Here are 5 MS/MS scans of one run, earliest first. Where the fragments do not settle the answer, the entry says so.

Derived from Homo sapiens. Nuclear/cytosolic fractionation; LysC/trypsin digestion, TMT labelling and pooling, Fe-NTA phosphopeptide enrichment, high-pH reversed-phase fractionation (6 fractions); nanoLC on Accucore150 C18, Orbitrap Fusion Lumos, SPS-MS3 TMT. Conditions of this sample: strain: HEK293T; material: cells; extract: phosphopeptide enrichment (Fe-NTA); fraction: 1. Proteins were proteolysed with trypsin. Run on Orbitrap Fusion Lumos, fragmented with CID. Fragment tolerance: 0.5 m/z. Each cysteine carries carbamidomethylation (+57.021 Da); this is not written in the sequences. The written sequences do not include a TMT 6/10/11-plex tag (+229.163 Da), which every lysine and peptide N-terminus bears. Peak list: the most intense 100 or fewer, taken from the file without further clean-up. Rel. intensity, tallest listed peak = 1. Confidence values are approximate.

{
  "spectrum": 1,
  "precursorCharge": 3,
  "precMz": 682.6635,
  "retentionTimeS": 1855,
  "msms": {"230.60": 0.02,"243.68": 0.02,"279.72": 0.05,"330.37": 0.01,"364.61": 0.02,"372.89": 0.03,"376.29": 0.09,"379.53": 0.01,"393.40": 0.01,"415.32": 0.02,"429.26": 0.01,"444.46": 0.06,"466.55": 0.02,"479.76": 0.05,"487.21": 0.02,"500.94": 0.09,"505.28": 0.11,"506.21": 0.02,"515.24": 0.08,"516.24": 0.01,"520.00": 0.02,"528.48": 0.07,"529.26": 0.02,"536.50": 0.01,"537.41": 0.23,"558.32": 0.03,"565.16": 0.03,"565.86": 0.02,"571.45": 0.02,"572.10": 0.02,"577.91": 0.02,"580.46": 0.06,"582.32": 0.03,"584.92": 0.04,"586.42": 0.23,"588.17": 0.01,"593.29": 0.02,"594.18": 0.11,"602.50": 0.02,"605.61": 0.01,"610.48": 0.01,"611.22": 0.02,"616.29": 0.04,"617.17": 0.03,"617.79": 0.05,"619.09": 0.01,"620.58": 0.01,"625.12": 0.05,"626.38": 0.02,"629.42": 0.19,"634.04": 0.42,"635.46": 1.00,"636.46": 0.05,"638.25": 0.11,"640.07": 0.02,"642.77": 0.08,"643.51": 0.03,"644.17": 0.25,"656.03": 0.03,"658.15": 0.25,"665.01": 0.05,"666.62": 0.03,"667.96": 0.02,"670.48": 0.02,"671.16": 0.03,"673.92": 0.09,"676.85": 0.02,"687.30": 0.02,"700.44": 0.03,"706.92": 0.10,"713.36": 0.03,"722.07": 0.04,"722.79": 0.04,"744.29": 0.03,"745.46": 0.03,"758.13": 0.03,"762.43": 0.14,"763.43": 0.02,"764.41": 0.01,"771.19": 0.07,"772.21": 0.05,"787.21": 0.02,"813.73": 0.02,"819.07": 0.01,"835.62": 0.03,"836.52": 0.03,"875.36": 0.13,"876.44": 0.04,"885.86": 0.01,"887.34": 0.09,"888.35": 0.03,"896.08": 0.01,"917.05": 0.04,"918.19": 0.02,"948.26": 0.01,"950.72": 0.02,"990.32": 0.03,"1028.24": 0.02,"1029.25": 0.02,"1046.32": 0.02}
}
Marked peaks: y1 (376.29) | y2 (505.28) | y4 (762.43) | y5 (875.36) | b3 (558.32) | b8++ (586.42) | b9++ (642.77) | b10++ (706.92) | y3-H2O (616.29) | b5-H3PO4++ (364.61) | b7-H3PO4++ (479.76) | b8-H3PO4++ (537.41) | b9-H3PO4++ (594.18) | b9-H2O++ (634.04) | b10-H3PO4++ (658.15) | y2 isotope (506.21) | y4 isotope (763.43) | y5 isotope (876.44)
Peptide: RGDTS[+79.9663]TEDIQEEK (prob. 75%) or RGDT[+79.9663]STEDIQEEK (prob. 15%) or RGDTST[+79.9663]EDIQEEK (prob. 10%)
Measured neutral mass: 2044.969 Da

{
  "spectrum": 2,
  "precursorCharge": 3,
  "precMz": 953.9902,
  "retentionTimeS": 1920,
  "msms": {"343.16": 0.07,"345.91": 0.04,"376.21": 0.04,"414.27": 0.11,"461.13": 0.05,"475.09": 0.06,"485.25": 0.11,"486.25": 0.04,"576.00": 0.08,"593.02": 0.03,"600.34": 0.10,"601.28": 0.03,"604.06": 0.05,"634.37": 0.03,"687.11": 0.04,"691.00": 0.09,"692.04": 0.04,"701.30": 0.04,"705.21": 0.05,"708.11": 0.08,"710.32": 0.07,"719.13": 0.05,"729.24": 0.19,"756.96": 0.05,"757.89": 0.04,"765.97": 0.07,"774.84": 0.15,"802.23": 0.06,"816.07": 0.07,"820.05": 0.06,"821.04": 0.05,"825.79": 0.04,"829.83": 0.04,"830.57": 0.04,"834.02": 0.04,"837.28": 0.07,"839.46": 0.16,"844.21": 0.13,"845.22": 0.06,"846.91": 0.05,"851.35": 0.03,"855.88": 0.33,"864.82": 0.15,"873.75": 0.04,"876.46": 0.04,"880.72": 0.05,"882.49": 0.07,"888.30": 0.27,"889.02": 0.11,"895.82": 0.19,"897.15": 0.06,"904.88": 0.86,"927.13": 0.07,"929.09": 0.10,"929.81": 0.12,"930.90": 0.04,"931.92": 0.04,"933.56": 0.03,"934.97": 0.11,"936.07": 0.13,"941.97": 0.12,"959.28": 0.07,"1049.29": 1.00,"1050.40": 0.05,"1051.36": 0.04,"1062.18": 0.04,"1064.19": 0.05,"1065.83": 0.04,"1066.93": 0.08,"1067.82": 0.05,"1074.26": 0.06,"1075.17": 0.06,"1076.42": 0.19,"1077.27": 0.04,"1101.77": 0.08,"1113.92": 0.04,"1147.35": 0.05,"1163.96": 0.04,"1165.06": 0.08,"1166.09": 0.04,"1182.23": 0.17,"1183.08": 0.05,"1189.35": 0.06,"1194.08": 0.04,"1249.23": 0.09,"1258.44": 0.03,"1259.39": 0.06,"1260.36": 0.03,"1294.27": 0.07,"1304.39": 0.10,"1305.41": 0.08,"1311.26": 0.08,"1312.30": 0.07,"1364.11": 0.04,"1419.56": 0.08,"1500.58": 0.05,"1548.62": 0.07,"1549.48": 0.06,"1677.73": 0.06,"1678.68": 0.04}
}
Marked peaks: none
Peptide: unknown
Measured neutral mass: 2858.949 Da

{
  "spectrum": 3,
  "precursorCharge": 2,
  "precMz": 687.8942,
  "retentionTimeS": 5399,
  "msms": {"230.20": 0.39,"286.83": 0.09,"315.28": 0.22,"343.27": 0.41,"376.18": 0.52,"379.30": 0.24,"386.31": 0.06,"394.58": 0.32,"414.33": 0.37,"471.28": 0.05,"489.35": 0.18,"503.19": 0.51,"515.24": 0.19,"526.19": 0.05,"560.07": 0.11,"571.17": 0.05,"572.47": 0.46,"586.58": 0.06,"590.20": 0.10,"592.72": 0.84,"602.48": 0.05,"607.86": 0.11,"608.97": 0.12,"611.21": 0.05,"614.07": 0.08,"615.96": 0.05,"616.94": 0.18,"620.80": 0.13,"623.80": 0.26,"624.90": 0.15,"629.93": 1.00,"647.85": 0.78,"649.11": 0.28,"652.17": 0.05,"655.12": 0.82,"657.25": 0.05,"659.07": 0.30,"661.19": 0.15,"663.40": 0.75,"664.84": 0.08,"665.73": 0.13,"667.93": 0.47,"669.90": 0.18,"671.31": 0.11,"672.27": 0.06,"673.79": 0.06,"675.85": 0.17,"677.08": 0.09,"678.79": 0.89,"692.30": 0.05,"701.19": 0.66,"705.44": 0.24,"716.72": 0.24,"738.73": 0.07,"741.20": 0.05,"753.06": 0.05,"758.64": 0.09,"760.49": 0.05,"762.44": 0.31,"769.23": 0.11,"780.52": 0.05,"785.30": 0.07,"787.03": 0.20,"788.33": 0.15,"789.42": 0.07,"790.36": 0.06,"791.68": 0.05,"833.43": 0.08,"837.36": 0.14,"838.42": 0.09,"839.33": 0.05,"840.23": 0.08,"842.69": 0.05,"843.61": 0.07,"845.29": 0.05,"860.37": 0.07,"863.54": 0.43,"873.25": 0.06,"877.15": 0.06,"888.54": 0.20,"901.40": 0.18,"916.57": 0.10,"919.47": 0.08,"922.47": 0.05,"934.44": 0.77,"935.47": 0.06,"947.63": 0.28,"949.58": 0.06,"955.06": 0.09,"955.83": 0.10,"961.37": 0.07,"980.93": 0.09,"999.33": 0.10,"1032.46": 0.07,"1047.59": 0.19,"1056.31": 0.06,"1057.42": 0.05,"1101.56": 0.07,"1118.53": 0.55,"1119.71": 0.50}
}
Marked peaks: y1 (376.18) | y2 (489.35) | y5 (860.37) | y6 (961.37) | y7 (1032.46) | b1 (343.27) | b2 (414.33) | b3 (515.24) | b4 (572.47) | y2-H2O (471.28) | y4-H3PO4 (705.44) | y5-H3PO4 (762.44) | y6-H3PO4 (863.54) | y7-H3PO4 (934.44) | b6-H3PO4 (788.33) | a1 (315.28) | a2 (386.31) | p-H2O++ (678.79) | b6-H3PO4 isotope (789.42) | y7-H3PO4 isotope (935.47)
Peptide: IATGS[+79.9663]FLK (prob. 75%) or another sequence or form (prob. 25%)
Measured neutral mass: 1373.774 Da

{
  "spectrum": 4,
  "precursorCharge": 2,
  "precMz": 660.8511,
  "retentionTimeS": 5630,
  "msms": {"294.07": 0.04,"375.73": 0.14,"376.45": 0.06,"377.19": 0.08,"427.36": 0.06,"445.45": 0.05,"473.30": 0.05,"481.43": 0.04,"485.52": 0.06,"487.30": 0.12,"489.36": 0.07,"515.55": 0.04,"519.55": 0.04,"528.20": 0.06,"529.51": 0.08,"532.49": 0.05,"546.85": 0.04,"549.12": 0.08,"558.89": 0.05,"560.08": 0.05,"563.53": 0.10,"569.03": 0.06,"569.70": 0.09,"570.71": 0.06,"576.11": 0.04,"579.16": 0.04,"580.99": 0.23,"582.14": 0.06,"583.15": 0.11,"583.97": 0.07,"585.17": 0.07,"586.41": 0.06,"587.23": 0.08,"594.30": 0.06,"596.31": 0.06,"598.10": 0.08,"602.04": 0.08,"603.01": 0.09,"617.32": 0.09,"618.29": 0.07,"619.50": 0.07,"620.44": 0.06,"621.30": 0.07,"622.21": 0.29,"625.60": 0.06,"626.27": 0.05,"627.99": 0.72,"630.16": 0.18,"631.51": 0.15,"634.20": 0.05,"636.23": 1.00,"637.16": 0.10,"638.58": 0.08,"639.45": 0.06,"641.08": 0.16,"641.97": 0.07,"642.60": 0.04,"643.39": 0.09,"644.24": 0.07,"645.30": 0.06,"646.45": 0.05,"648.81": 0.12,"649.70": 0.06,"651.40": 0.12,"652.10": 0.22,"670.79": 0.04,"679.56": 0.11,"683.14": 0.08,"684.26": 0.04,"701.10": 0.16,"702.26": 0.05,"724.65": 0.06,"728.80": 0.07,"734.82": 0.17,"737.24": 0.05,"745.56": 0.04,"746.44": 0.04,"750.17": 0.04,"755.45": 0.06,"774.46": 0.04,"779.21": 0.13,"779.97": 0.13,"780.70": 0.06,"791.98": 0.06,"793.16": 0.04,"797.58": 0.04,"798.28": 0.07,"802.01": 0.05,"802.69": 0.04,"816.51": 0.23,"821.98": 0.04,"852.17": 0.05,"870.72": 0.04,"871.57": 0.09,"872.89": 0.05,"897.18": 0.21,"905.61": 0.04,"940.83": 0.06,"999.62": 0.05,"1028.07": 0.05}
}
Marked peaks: none
Peptide: none found
Measured neutral mass: 1319.688 Da

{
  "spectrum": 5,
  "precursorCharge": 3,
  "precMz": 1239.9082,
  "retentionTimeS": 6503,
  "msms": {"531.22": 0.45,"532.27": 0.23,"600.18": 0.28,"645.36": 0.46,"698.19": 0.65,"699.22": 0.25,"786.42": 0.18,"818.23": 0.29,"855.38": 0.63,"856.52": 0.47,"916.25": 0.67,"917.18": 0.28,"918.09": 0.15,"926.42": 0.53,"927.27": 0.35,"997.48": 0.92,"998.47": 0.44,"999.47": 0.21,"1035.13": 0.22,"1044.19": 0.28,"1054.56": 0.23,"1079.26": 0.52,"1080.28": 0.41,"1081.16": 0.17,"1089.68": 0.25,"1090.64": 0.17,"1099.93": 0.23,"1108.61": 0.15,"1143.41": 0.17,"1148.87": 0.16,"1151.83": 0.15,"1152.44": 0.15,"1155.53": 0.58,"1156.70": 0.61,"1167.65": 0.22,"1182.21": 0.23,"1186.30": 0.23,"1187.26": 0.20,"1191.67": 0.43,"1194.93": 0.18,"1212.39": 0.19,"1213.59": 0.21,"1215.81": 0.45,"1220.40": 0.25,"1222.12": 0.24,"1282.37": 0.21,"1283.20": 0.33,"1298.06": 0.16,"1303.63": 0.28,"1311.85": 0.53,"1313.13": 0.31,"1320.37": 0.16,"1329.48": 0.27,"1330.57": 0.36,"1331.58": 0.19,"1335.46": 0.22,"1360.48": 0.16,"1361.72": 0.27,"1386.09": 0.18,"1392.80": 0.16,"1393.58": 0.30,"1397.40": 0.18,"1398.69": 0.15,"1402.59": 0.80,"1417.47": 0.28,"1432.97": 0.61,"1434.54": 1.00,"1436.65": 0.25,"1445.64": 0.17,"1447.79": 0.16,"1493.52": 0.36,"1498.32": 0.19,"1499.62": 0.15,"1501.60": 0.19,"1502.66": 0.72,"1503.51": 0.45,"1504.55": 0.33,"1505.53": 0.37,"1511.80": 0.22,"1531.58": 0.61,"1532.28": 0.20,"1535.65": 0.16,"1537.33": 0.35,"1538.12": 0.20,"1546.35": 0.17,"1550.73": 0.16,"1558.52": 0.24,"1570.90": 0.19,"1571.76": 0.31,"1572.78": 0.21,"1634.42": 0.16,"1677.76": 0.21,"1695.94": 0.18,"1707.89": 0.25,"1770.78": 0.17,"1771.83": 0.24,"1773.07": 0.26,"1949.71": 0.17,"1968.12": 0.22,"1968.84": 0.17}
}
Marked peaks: y5 (531.22) | y6 (698.19) | y8 (916.25) | y9 (1079.26) | y11 (1329.48) | y13 (1503.51) | y29++ (1537.33) | b4 (645.36) | b6 (855.38) | b7 (926.42) | b8 (997.48) | b9 (1054.56) | b10 (1155.53) | b14 (1570.90) | b16 (1770.78) | b21++ (1151.83) | b22++ (1194.93) | b24++ (1320.37) | b26++ (1445.64) | y6-H3PO4 (600.18) | y8-H3PO4 (818.23) | b25-H2O++ (1392.80) | b27-H2O++ (1501.60) | y6 isotope (699.22) | y8 isotope (917.18) | b7 isotope (927.27) | b8 isotope (998.47) | y9 isotope (1080.28) | y13 isotope (1504.55)
Peptide: VSQTPIAAGTGPNFSLSDLESSSYYSMS[+79.9663]PGAMR (prob. 70%) or VSQTPIAAGTGPNFSLSDLESSSYYS[+79.9663]MSPGAMR (prob. 10%) or another sequence or form (prob. 20%)
Measured neutral mass: 3716.703 Da